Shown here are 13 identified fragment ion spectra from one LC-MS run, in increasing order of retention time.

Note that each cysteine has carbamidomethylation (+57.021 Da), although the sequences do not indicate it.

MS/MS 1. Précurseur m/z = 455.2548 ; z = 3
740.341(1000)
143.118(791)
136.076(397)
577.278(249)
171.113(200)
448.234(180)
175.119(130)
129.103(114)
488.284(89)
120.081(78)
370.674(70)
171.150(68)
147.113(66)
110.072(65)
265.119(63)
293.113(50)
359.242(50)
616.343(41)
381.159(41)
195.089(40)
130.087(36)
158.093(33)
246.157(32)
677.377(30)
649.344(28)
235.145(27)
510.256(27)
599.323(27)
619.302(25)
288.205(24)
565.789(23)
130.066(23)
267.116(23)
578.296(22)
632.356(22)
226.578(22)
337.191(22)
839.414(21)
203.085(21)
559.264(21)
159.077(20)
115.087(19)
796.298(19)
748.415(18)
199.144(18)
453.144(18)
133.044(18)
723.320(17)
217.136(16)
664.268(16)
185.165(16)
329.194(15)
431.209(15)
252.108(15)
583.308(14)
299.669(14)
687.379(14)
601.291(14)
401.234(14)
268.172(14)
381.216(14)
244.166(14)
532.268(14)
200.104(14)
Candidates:
- VVGHGLNAQELAR, probability 90%
Molecular formula: C58H98N20O18; Residues the ladder does not order: G3-N7
What each peak is: 110.072 = imm. H, 158.093 = y1-NH3+, 171.150 = a2+, 175.119 = y1+, 199.144 = b2+, 246.157 = y2+, 299.669 = y5-H2O++, 359.242 = y3+, 488.284 = y4+, 583.308 = y11++, 599.323 = y5-NH3+, 616.343 = y5+, 677.377 = b7+, 687.379 = y6+, 748.415 = b8+
Looks chimeric with: AVYECLR [z=2] - 171.113 = b2+, 288.205 = y2+, 448.234 = y3+, 577.278 = y4+, 740.341 = y5+, 839.414 = y6+

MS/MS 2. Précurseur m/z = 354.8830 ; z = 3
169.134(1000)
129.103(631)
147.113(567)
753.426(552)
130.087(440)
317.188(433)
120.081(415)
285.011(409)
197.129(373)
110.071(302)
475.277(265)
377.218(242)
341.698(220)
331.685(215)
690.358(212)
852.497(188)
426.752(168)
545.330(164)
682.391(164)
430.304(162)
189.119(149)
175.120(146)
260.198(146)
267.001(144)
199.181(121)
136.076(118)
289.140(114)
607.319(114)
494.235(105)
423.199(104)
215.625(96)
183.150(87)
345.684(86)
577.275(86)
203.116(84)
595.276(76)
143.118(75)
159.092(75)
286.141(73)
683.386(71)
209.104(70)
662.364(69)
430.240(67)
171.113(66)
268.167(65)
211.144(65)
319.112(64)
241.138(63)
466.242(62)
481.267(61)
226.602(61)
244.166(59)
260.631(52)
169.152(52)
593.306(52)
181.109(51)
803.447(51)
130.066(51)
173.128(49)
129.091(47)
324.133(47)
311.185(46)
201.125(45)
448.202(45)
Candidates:
- LPVAHDGLLK, probability 99%
Molecular formula: C49H83N13O13; Residues the ladder does not order: none
What each peak is: 110.071 = imm. H, 129.103 = y1-H2O+, 130.087 = y1-NH3+, 147.113 = y1+, 183.150 = a2+, 211.144 = b2+, 260.198 = y2+, 268.167 = internal PVA, 286.141 = internal DGL, 317.188 = y9+++, 324.133 = internal AHD, 341.698 = y6++, 345.684 = b7++, 377.218 = y7++, 423.199 = internal VAHD, 426.752 = y8++, 430.304 = y4+, 475.277 = y9++, 545.330 = y5+, 577.275 = internal PVAHDG, 662.364 = a7+, 682.391 = y6+, 690.358 = b7+, 753.426 = y7+, 803.447 = b8+, 852.497 = y8+

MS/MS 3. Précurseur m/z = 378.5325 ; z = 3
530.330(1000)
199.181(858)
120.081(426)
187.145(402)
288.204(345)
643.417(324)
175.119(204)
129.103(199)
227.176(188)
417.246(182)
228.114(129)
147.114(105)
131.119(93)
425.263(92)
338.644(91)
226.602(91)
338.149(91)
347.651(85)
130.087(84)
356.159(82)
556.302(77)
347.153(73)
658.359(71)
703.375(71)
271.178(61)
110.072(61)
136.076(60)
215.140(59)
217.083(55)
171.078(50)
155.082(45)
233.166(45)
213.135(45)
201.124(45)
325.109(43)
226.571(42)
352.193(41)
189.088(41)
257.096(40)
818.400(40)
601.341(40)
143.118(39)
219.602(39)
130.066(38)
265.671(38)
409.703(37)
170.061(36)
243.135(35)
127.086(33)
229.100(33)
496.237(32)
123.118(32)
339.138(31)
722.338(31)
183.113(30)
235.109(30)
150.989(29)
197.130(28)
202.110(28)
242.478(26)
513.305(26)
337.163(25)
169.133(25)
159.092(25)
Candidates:
- TLTDFMHIR, probability 99%
Molecular formula: C50H80N14O14S; Residues the ladder does not order: T1-L2
What each peak is: 110.072 = imm. H, 120.081 = imm. F, 175.119 = y1+, 187.145 = a2+, 197.130 = b2-H2O+, 213.135 = y3++, 215.140 = b2+, 271.178 = y2-NH3+, 288.204 = y2+, 352.193 = y5++, 409.703 = y6++, 425.263 = y3+, 556.302 = y4+, 703.375 = y5+, 818.400 = y6+

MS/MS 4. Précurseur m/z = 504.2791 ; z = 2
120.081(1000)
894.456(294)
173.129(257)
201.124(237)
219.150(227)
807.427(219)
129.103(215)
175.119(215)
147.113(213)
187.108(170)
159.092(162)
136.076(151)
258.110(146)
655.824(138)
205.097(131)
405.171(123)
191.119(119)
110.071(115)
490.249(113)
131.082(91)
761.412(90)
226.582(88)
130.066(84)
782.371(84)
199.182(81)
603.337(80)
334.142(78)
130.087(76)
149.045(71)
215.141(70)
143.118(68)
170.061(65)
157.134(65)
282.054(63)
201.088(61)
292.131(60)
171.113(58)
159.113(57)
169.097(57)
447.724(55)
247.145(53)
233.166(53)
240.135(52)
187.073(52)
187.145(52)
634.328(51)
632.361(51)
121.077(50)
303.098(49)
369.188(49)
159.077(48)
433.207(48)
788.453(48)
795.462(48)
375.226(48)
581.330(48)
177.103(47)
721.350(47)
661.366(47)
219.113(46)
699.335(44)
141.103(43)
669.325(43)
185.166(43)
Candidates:
- LSGFIDIDK, probability 95%
- LSGFLDIDK, probability 5%
I/L variants: identical fragment masses.
Molecular formula: C46H74N10O15; Residues the ladder does not order: G3-F4, I7-D8
What each peak is, taking the likeliest candidate: 120.081 = imm. F, 129.103 = y1-H2O+, 130.087 = y1-NH3+, 147.113 = y1+, 173.129 = a2+, 201.124 = b2+, 240.135 = b3-H2O+, 292.131 = internal SGF, 375.226 = y3+, 433.207 = internal GFID, 490.249 = y4+, 603.337 = y5+, 807.427 = y7+, 894.456 = y8+

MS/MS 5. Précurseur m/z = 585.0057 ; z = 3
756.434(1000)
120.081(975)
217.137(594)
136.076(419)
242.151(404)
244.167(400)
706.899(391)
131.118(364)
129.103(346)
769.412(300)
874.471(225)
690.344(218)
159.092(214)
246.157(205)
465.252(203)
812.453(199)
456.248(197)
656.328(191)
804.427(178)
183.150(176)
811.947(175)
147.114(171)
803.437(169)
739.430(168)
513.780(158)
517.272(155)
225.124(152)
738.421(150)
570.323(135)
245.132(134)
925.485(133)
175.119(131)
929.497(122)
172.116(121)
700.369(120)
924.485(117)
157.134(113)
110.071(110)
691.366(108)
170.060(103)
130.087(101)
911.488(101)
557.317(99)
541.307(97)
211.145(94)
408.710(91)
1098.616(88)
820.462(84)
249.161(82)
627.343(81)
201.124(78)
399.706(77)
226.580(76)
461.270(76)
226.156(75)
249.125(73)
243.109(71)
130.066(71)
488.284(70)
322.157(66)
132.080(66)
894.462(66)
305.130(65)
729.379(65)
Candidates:
- LQVTGRPSIEAILEAR, probability 99%
Molecular formula: C76H133N23O24; Residues the ladder does not order: T4-R6, P7-E10, A11-I12, L13-E14
What each peak is: 175.119 = y1+, 225.124 = b2-NH3+, 242.151 = b2+, 246.157 = y2+, 488.284 = y4+, 541.307 = b10++, 706.899 = y13++, 756.434 = y14++, 811.947 = y15-NH3++, 812.453 = y15-NH3++ isotope, 820.462 = y15++, 1098.616 = y10+
Looks chimeric with: KDSPLDIIAINDTGGVK [z=3] - 147.114 = y1+, 461.270 = y5+, 656.328 = b6+, 690.344 = y7+, 769.412 = b7+, 874.471 = y9+

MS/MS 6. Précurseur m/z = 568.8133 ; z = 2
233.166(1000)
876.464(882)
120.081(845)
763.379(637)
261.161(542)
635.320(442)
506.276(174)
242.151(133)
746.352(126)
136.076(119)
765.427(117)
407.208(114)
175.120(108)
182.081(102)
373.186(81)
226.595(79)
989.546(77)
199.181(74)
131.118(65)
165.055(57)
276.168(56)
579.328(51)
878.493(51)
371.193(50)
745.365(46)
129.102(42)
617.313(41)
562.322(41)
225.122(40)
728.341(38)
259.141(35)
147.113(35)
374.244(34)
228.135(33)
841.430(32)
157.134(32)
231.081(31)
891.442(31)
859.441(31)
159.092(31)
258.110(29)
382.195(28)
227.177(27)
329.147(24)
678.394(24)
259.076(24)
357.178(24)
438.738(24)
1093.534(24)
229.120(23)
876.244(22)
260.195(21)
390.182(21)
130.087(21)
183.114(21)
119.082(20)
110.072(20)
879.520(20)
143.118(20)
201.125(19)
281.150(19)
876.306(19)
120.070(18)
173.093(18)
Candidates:
- FLLQEVMTR, probability 99%
Molecular formula: C51H85N13O14S; Residues the ladder does not order: none
What each peak is: 120.081 = imm. F, 175.120 = y1+, 199.181 = internal LL-CO, 201.125 = internal EV-CO, 227.177 = internal LL, 229.120 = internal EV, 233.166 = a2+, 242.151 = internal LQ, 258.110 = internal QE, 259.141 = y2-NH3+, 261.161 = b2+, 276.168 = y2+, 357.178 = internal QEV, 371.193 = internal LQE, 373.186 = y6-H2O++, 374.244 = b3+, 382.195 = y6++, 390.182 = y3-NH3+, 407.208 = y3+, 438.738 = y7++, 506.276 = y4+, 617.313 = y5-H2O+, 635.320 = y5+, 745.365 = y6-H2O+, 746.352 = y6-NH3+, 763.379 = y6+, 859.441 = y7-NH3+, 876.464 = y7+, 989.546 = y8+

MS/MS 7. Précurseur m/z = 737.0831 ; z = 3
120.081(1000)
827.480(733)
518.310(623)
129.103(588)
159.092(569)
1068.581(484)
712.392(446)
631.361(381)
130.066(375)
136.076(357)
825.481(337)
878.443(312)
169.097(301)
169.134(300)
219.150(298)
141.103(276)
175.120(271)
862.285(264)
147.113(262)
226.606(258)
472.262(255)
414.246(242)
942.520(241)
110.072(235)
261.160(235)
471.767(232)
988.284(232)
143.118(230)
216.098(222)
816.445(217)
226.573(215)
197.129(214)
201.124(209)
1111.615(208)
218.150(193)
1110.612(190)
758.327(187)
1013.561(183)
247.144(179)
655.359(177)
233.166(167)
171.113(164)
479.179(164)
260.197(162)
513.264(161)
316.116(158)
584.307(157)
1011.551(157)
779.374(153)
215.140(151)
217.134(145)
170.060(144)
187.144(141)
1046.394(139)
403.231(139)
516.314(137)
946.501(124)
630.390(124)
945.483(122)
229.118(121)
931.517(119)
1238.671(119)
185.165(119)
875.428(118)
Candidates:
- VFVGLPTTGGVAPAPAIAATEAKA, probability 90%
Molecular formula: C101H165N25O30; Residues the ladder does not order: V1-F2, V3-G4, P6-A12, P15-A22, K23-A24
What each peak is: 120.081 = imm. F, 201.124 = y2-NH3+, 218.150 = y2+, 219.150 = a2+, 247.144 = b2+, 403.231 = b4+, 471.767 = y10++, 516.314 = b5+, 942.520 = y10+, 1013.561 = y11+, 1110.612 = y12+, 1111.615 = y12+ isotope

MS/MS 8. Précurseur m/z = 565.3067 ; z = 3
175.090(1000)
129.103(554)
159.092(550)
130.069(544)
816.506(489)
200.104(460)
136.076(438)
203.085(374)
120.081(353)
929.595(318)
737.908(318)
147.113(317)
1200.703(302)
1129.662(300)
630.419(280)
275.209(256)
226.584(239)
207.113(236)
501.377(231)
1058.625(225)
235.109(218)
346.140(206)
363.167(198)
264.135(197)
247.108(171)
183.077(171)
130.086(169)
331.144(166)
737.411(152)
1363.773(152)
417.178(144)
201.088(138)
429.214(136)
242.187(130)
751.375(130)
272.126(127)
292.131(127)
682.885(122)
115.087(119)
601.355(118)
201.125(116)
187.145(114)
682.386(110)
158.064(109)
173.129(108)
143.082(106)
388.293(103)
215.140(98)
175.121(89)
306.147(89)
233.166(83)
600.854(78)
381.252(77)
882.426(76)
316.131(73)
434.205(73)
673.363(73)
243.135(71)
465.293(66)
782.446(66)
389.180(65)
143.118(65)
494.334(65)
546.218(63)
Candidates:
- MAQYAAELWELLKK, probability 99%
Molecular formula: C79H124N18O21S; Residues the ladder does not order: M1-A2
What each peak is: 115.087 = internal AA-CO, 129.103 = y1-H2O+, 130.086 = y1-NH3+, 136.076 = imm. Y, 143.082 = internal AA, 147.113 = y1+, 159.092 = imm. W, 175.090 = a2+, 183.077 = internal AE-H2O, 200.104 = internal AQ, 201.088 = internal AE, 203.085 = b2+, 207.113 = internal YA-CO, 215.140 = internal EL-CO, 235.109 = internal YA, 242.187 = internal LK, 243.135 = internal EL, 264.135 = internal QY-CO, 272.126 = internal AAE, 275.209 = y2+, 292.131 = internal QY, 306.147 = internal YAA, 316.131 = internal WE, 331.144 = b3+, 363.167 = internal AQY, 388.293 = y3+, 429.214 = internal ELW, 434.205 = internal AQYA, 465.293 = y7++, 501.377 = y4+, 600.854 = y10++, 630.419 = y5+, 682.386 = y11++, 682.885 = y11++ isotope, 737.411 = y12-H2O++, 737.908 = y12-NH3++, 816.506 = y6+, 1058.625 = y8+, 1129.662 = y9+, 1200.703 = y10+, 1363.773 = y11+

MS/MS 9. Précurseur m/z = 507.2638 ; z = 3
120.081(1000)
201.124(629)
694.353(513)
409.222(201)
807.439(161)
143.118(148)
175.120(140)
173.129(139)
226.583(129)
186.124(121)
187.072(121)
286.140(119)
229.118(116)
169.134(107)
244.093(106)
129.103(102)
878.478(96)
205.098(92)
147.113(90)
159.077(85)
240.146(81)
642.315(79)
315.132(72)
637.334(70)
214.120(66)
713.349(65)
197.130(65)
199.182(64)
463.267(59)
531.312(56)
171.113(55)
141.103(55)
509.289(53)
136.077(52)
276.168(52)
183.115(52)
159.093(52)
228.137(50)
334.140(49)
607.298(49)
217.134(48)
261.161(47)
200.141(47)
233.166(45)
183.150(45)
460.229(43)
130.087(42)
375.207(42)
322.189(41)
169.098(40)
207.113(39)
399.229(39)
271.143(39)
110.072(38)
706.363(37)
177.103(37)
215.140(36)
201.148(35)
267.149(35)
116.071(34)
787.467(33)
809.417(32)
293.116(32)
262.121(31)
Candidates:
- DLGINEALGEVSFR, probability 99%
Molecular formula: C66H106N18O23; Residues the ladder does not order: D1-L2, N5-E6, E10-V11
What each peak is: 120.081 = imm. F, 143.118 = internal LG-CO, 159.077 = internal GE-CO, 171.113 = internal LG, 175.120 = y1+, 187.072 = internal GE, 200.141 = internal IN-CO, 201.124 = a2+, 228.137 = internal IN, 229.118 = b2+, 244.093 = internal NE, 286.140 = b3+, 315.132 = internal NEA, 322.189 = y2+, 399.229 = b4+, 409.222 = y3+, 637.334 = y5+, 642.315 = b6+, 694.353 = y6+, 713.349 = b7+, 807.439 = y7+, 809.417 = b8-NH3+, 878.478 = y8+

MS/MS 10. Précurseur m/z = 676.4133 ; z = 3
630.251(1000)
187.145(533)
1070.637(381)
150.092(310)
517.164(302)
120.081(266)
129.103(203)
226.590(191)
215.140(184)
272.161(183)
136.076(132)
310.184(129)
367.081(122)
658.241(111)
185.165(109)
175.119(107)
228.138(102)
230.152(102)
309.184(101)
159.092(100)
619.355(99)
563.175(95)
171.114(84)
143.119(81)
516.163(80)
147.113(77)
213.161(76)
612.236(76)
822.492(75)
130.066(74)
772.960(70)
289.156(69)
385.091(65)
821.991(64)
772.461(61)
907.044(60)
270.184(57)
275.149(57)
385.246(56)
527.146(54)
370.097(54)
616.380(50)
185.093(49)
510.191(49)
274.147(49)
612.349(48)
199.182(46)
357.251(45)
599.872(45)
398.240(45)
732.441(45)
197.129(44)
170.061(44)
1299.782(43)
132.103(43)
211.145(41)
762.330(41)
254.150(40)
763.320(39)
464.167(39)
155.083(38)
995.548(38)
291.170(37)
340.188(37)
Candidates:
- TLGLVMLTKPQIIPSIFR, probability 99%
Molecular formula: C95H163N23O23S; Residues the ladder does not order: T1-L2, M6-L7, P10-I12, P14-F17
What each peak is: 120.081 = imm. F, 175.119 = y1+, 187.145 = a2+, 197.129 = b2-H2O+, 215.140 = b2+, 254.150 = b3-H2O+, 270.184 = internal GLV, 272.161 = b3+, 310.184 = y5++, 357.251 = a4+, 385.246 = b4+, 599.872 = y10++, 619.355 = y5+, 732.441 = y6+, 772.461 = y13++, 772.960 = y13++ isotope, 821.991 = y14++, 822.492 = y14++ isotope, 907.044 = y16++, 1070.637 = y9+, 1299.782 = y11+

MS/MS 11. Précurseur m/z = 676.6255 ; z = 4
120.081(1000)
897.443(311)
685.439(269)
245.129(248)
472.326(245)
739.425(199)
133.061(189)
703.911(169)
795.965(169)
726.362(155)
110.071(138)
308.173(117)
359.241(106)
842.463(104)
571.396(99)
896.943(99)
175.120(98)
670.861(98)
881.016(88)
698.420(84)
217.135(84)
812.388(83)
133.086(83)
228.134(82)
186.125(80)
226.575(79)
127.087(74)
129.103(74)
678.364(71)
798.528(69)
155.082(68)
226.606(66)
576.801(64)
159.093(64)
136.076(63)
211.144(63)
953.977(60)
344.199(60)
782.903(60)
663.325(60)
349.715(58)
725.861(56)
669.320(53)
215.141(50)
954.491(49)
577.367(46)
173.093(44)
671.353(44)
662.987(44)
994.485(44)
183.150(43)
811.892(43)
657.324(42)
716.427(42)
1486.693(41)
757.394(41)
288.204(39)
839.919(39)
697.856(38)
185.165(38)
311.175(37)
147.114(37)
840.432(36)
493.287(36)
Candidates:
- AVHFYLQEHPDIINDLLNVLALR, probability 99%
Molecular formula: C125H195N33O34; Residues the ladder does not order: A1-H3, F4-D11, I13-D15
What each peak is: 110.071 = imm. H, 120.081 = imm. F, 136.076 = imm. Y, 175.120 = y1+, 288.204 = y2+, 308.173 = b3+, 359.241 = y3+, 472.326 = y4+, 571.396 = y5+, 669.320 = b11++, 685.439 = y6+, 725.861 = b12++, 798.528 = y7+, 896.943 = b15++

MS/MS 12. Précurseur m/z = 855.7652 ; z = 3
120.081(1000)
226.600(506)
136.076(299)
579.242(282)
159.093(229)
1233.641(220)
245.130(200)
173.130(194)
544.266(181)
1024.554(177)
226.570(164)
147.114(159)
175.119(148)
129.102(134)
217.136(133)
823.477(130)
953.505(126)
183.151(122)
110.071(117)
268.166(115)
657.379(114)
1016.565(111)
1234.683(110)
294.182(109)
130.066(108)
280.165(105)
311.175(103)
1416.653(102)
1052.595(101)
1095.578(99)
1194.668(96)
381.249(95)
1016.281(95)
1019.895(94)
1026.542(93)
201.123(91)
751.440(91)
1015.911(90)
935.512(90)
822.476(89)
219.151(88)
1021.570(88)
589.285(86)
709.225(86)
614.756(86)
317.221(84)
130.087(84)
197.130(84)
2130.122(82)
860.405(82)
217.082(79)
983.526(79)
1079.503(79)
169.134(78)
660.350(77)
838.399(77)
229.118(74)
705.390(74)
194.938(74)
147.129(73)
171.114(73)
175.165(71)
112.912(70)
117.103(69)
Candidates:
- IDVDTPGTEVAAETAAAMASASLVFK, probability 90%
Molecular formula: C111H181N27O40S; Residues the ladder does not order: I1-D2, V3-T5, P6-A15, S20-L23
What each peak is: 120.081 = imm. F, 129.102 = y1-H2O+, 130.087 = y1-NH3+, 147.114 = y1+, 197.130 = y3++, 201.123 = a2+, 229.118 = b2+, 294.182 = y2+, 544.266 = b5+, 751.440 = y7+, 822.476 = y8+, 935.512 = y9-H2O+, 953.505 = y9+, 1024.554 = y10+, 1095.578 = y11+

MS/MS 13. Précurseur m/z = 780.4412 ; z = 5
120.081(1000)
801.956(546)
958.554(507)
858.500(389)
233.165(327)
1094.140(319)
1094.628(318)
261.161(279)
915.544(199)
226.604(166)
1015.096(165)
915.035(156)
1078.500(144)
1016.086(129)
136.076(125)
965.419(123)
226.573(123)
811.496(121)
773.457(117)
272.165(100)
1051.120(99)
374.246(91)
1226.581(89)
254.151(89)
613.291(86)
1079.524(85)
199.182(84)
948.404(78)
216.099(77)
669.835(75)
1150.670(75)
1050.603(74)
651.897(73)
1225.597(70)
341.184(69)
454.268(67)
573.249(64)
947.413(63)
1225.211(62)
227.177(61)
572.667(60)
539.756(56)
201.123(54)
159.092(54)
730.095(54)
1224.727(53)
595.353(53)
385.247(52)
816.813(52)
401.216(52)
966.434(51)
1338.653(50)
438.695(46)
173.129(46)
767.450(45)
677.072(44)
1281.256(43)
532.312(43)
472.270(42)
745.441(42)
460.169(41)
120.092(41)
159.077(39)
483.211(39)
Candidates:
- TNEDLYTGALFLLFLSALSLIGGWLHLQPKWKPR, probability 99%
Molecular formula: C187H285N45O46; Residues the ladder does not order: T1-N2, E3-D4, Y6-A9, L13-F14, G23-W24, H26-Q28, P29-R34
What each peak is: 120.081 = imm. F, 136.076 = imm. Y, 159.077 = internal TG, 159.092 = imm. W, 173.129 = internal LS-CO, 199.182 = internal LL-CO, 201.123 = internal LS, 216.099 = b2+, 227.177 = internal LL, 233.165 = internal LF-CO, 261.161 = internal LF, 374.246 = internal LFL, 385.247 = internal LSAL, 460.169 = b4+, 572.667 = y14+++, 573.249 = b5+, 595.353 = y9++, 651.897 = y10++, 677.072 = y17+++, 767.450 = y20+++, 773.457 = y12++, 801.956 = y13++, 811.496 = y6+, 858.500 = y14++, 915.035 = y15++, 915.544 = y15++ isotope, 947.413 = b9-H2O+, 948.404 = b9-NH3+, 958.554 = y16++, 965.419 = b9+, 1015.096 = y17++, 1050.603 = y18++, 1078.500 = b10+, 1094.140 = y19++, 1150.670 = y20++, 1225.597 = b11+, 1338.653 = b12+

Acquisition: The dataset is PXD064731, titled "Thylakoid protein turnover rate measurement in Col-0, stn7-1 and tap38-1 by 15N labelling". The sample was obtained from Arabidopsis thaliana. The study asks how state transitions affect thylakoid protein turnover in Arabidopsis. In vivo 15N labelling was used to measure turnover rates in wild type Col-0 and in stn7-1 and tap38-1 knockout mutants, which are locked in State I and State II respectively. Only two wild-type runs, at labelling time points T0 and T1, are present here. Sample conditions: strain: Col-0; genotype: wild type; treatment: 15N metabolic labelling. Peptides were generated by digestion with trypsin. Instrument used: Orbitrap Exploris 240. Fragmentation used: HCD.